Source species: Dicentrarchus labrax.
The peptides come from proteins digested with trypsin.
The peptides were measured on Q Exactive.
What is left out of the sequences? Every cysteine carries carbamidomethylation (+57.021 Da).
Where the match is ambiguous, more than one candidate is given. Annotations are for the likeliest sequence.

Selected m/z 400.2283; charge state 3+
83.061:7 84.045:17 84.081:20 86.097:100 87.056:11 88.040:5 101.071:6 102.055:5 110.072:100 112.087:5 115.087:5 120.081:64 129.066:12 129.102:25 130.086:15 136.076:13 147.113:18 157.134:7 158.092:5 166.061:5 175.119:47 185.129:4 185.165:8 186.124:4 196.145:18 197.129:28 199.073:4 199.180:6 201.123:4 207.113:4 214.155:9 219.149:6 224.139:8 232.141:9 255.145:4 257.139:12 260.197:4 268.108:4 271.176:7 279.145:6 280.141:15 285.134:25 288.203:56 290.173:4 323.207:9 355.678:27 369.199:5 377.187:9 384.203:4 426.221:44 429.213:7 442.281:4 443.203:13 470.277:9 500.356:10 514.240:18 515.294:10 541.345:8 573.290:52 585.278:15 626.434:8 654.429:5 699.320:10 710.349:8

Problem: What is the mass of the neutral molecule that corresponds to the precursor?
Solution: Multiplying (m/z − 1.00728) by 3 gives a neutral mass of 1197.663 Da.

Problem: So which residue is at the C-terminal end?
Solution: R = arginine.

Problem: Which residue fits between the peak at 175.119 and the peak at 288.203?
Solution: The spacing of 113.084 matches leucine or isoleucine (L/I), whose residue mass is 113.084.

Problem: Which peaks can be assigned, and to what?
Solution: 86.097 -> immonium L/I, 87.056 -> immonium N, 110.072 -> immonium H, 112.087 -> immonium R-NH3, 115.087 -> a2, 136.076 -> immonium Y, 158.092 -> y1-NH3, 175.119 -> y1, 271.176 -> y2-NH3, 280.141 -> b3, 288.203 -> y2, 443.203 -> b4, 500.356 -> y4, 514.240 -> b5, 585.278 -> b6, 699.320 -> b7

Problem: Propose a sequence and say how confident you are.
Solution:
1. AAHYAANVIIR [near certain]

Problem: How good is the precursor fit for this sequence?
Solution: By calculation the m/z is 400.2279, which means an error of +1.0 ppm.

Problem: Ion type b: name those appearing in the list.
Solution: b3, b4, b5, b6 and b7.